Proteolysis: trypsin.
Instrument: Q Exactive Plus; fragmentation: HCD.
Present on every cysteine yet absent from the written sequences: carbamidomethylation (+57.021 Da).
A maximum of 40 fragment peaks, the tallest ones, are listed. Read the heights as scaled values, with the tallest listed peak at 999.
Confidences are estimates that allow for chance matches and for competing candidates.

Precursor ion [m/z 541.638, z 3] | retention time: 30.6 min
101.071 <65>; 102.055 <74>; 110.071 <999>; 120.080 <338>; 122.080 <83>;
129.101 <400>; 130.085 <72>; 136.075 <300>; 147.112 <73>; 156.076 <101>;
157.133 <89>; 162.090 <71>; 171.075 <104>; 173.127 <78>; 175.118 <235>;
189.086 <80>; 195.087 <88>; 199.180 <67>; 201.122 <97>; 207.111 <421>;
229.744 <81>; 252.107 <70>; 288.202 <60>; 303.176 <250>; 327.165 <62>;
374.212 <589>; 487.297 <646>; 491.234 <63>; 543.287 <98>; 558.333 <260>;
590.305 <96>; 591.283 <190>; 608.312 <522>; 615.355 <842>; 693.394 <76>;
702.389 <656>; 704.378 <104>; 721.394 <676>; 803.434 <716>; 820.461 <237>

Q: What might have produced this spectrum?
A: {"QGHSVVIVTSGAIAAGR": "confident"}

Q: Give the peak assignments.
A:
101.071,a1
110.071,immonium H
171.075,TS-H2O internal
173.127,VT-CO internal
175.118,y1
189.086,TS internal
195.087,GH internal
201.122,VT internal
303.176,y3
374.212,y4
487.297,y5
491.234,b5-H2O
558.333,y6
590.305,b6-H2O
591.283,b6-NH3
608.312,b6
615.355,y7
702.389,y8
721.394,b7
803.434,y9
820.461,b8